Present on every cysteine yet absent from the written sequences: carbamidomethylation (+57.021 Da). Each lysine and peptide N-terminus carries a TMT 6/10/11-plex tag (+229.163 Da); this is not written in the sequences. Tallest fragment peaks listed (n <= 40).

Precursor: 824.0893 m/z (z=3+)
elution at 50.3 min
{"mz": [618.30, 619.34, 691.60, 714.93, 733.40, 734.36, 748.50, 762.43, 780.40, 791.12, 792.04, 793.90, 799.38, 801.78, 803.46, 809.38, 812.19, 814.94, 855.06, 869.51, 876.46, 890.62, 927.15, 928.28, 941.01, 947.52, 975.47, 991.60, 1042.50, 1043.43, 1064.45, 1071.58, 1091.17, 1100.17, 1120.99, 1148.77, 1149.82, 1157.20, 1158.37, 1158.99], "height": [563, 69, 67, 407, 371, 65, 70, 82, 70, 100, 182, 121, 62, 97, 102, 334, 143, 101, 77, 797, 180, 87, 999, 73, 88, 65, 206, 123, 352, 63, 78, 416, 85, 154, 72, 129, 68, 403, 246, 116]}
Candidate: VCTTAGGVPVTRPPDDSTSAPR
Reliability: 0.99
Formula: C100[13C]4H173N30[15N]O36S
Calculated mass: 2469.2485 Da
Precursor error: -1.0 ppm
Intensity explained: 72%
Cleavages seen: 14 of 21
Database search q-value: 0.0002
Protein match: Collagen alpha-1(VII) chain (COL7A1, Q02388)
Explained peaks: {"618.30": "y6", "733.40": "y7", "1042.50": "y10", "748.50": "y14^2", "855.06": "y17^2", "890.62": "y18^2", "941.01": "y19^2", "991.60": "y20^2", "1071.58": "y21^2", "762.43": "b5", "876.46": "b7", "975.47": "b8", "714.93": "b12^2", "812.19": "b14^2", "869.51": "b15^2", "927.15": "b16^2", "1064.45": "b19^2", "1100.17": "b20^2", "1148.77": "b21^2", "1091.17": "b20-18^2", "947.52": "a8", "619.34": "y6 isotope", "734.36": "y7 isotope", "1043.43": "y10 isotope"}

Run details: The sample was taken from Homo sapiens. Sample details: fraction: 17. The enzyme used for digestion was trypsin. Fragmentation by CID; spectra measured on Orbitrap Fusion Lumos. Fragment tolerance: 0.5 m/z.